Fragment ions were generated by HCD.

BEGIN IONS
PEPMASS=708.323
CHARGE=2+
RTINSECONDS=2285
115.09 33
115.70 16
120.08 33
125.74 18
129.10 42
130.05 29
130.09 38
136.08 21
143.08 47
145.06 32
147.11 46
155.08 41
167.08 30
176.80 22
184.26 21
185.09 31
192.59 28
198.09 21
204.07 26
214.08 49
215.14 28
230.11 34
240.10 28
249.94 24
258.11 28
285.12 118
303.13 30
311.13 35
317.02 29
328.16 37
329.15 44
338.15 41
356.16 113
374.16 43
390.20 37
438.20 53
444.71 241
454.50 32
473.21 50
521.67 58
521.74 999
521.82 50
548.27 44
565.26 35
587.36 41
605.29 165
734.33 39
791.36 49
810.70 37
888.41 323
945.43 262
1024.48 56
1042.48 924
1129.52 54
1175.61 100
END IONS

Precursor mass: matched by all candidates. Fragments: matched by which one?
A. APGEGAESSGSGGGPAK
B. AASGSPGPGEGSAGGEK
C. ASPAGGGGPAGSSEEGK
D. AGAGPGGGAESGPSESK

Final answer: B, AASGSPGPGEGSAGGEK. A count of matched b and y ions gives 1 for A, 17 for B, 1 for C and 1 for D.

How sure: secure, 99%
Matched peaks: 147.11 -> y1+ | 390.20 -> y4+ | 548.27 -> y6+ | 605.29 -> y7+ | 734.33 -> y8+ | 791.36 -> y9+ | 888.41 -> y10+ | 444.71 -> y10++ | 945.43 -> y11+ | 473.21 -> y11++ | 1042.48 -> y12+ | 521.74 -> y12++ | 1129.52 -> y13+ | 565.26 -> y13++ | 143.08 -> b2+ | 230.11 -> b3+ | 374.16 -> b5+ | 129.10 -> y1-H2O+ | 130.09 -> y1-NH3+ | 1024.48 -> y12-H2O+ | 356.16 -> b5-H2O+ | 115.09 -> a2+ | 145.06 -> internal SG | 155.08 -> internal PG | 167.08 -> internal SP-H2O | 185.09 -> internal SP | 303.13 -> internal ASGS | 329.15 -> internal SGSP | 438.20 -> internal PGPGE